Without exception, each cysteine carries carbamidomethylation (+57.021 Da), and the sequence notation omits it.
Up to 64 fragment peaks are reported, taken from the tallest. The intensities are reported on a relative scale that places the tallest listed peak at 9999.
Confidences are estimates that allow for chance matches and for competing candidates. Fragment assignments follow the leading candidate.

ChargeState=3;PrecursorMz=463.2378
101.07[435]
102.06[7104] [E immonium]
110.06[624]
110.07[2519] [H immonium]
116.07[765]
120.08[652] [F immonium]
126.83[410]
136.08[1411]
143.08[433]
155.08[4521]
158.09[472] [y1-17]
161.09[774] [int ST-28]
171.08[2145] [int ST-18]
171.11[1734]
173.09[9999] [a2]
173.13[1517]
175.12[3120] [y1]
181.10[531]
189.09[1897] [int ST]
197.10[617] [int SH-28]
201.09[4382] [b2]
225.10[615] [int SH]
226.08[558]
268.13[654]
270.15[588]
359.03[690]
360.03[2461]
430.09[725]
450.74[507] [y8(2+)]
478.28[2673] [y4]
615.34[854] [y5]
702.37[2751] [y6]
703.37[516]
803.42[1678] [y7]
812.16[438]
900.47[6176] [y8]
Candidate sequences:
1. AESTVPTSHGVFR | 0.99
Modified residues: none; Error: +1.7 ppm; Intensity explained: 72%; Cleavages seen: 7 of 12; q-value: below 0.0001

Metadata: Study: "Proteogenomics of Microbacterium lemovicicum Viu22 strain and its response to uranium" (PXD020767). Species sampled: Microbacterium sp. LEw-1055. Shotgun proteomics of the bacterium Microbacterium lemovicicum Viu22 exposed to 10 µM uranyl nitrate versus an untreated control, sampled at 30 min, 4 h and 24 h. Proteins were identified against a database derived from the strain's complete genome. The sample: strain: Viu22. The digest was prepared with trypsin. Instrument = Q Exactive HF.